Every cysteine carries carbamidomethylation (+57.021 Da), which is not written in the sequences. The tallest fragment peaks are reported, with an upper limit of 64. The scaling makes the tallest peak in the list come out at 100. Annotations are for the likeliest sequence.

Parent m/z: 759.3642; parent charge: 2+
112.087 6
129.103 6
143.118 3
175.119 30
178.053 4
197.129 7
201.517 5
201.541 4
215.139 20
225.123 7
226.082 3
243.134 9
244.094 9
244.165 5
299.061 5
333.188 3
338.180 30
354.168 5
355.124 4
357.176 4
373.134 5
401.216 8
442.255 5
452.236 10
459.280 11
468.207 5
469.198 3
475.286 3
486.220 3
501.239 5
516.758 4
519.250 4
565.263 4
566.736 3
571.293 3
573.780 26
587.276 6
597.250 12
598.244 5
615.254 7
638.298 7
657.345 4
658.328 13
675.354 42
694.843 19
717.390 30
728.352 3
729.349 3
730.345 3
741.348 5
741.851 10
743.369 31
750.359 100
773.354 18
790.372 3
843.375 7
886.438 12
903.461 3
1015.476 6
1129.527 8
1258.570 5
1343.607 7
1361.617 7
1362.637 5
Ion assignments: immonium R-NH3 = 112.087; y1 = 175.119; a2 = 215.139; b2-H2O = 225.123; EN-H2O internal = 226.082; b2 = 243.134; EN internal = 244.094; b3-H2O = 354.168; ENE-H2O internal = 355.124; LEN internal = 357.176; ENE internal = 373.134; y3-NH3 = 442.255; y7 2+ = 452.236; y3 = 459.280; b4-H2O = 468.207; b4-NH3 = 469.198; b4 = 486.220; SEQR internal = 501.239; y8 2+ = 516.758; y9-NH3 2+ = 565.263; y4-NH3 = 571.293; y9 2+ = 573.780; b5-H2O = 597.250; y10 2+ = 638.298; y5-H2O = 657.345; y5-NH3 = 658.328; y5 = 675.354; y11 2+ = 694.843; b6 = 728.352; p-H2O 2+ = 750.359; y6-NH3 = 773.354; b7 = 843.375; y7-NH3 = 886.438; y7 = 903.461; y8-NH3 = 1015.476; y9-NH3 = 1129.527; y10-NH3 = 1258.570; b11 = 1343.607
Assignment: ELENELDSEQRR (99%)
Modified residues: none | Theoretical neutral mass: 1516.7118 Da | Share of listed intensity explained: 69% | Backbone bonds with an ion: 9 of 11 | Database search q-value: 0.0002 | Precursor neutral mass: 1516.714 Da | Order not shown by the fragments: S8-E9, Q10-R11

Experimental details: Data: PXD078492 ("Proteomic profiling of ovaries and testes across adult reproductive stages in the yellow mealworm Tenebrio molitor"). Species: Tenebrio molitor. Protease for the digest: trypsin. Acquisition details: instrument Q Exactive HF, fragmentation HCD.